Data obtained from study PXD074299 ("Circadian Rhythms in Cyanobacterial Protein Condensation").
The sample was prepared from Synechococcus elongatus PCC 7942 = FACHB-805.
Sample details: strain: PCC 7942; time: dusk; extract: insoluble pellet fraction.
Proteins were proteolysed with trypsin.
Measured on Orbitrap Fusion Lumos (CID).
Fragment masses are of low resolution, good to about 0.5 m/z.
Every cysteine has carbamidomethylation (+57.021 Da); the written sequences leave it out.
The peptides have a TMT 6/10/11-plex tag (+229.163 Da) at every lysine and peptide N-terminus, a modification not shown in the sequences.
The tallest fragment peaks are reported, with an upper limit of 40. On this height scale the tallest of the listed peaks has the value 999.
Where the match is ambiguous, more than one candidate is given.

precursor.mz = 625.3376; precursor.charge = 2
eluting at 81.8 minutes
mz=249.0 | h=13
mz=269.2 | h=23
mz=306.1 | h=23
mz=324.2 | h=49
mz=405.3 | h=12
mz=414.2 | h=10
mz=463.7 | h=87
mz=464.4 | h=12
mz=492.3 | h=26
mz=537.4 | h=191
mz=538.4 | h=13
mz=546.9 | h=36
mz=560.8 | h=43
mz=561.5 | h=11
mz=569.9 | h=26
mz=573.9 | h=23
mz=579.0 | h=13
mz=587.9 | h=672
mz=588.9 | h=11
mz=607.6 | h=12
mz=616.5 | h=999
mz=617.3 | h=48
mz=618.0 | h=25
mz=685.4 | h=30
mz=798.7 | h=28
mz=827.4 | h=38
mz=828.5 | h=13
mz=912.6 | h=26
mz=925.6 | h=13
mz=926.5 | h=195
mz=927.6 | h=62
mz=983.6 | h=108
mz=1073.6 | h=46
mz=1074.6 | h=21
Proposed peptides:
#1 YVTYAVFTG - high, 99%
Calculated mass: 1248.6593 Da
Error: +1.1 ppm
Matched intensity: 50%
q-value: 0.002
Neutral mass: 1248.661 Da
Peptide ends: one end was not made by the enzyme
Ions assigned:
mz=249.0 | h=13 | label=unassigned
mz=269.2 | h=23 | label=unassigned
mz=306.1 | h=23 | label=y3-H2O
mz=324.2 | h=49 | label=y3
mz=405.3 | h=12 | label=unassigned
mz=414.2 | h=10 | label=unassigned
mz=463.7 | h=87 | label=unassigned
mz=464.4 | h=12 | label=unassigned
mz=492.3 | h=26 | label=b2
mz=537.4 | h=191 | label=unassigned
mz=538.4 | h=13 | label=unassigned
mz=546.9 | h=36 | label=unassigned
mz=560.8 | h=43 | label=unassigned
mz=561.5 | h=11 | label=unassigned
mz=569.9 | h=26 | label=unassigned
mz=573.9 | h=23 | label=unassigned
mz=579.0 | h=13 | label=unassigned
mz=587.9 | h=672 | label=unassigned
mz=588.9 | h=11 | label=unassigned
mz=607.6 | h=12 | label=unassigned
mz=616.5 | h=999 | label=precursor-H2O++
mz=617.3 | h=48 | label=unassigned
mz=618.0 | h=25 | label=unassigned
mz=685.4 | h=30 | label=unassigned
mz=798.7 | h=28 | label=unassigned
mz=827.4 | h=38 | label=b5
mz=828.5 | h=13 | label=b5 13C
mz=912.6 | h=26 | label=unassigned
mz=925.6 | h=13 | label=unassigned
mz=926.5 | h=195 | label=b6
mz=927.6 | h=62 | label=b6 13C
mz=983.6 | h=108 | label=unassigned
mz=1073.6 | h=46 | label=b7
mz=1074.6 | h=21 | label=b7 13C